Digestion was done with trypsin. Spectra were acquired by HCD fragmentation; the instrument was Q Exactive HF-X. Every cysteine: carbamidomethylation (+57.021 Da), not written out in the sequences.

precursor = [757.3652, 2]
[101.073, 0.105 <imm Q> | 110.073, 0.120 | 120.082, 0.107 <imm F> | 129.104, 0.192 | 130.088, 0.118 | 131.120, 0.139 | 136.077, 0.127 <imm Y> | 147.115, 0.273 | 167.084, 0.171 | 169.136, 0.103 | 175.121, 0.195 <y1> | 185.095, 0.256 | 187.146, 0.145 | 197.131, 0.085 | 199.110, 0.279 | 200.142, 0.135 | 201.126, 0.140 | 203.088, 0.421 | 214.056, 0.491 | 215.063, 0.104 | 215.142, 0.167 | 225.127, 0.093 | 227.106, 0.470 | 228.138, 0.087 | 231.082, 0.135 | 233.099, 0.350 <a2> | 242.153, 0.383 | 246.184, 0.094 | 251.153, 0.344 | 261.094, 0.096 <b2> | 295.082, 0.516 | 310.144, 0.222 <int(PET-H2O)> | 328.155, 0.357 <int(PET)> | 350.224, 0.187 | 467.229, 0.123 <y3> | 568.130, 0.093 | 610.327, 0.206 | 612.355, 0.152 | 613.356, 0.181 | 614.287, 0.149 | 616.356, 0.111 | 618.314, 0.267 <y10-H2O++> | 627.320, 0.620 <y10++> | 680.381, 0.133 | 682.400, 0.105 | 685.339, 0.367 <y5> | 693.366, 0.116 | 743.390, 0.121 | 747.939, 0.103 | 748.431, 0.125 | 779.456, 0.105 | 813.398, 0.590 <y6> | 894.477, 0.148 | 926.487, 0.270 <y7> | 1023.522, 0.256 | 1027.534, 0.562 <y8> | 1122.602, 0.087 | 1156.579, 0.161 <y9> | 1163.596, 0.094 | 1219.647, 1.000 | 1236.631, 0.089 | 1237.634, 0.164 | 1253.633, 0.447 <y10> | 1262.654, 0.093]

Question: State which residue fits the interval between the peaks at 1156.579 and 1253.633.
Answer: Gap 97.054: proline (P), residue mass 97.053.

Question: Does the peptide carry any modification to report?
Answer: Modifications to report: none.

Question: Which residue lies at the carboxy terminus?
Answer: Arginine (R).

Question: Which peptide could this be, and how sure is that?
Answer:
1. EMPETIQAFYER - 99%

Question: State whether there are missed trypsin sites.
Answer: There are none.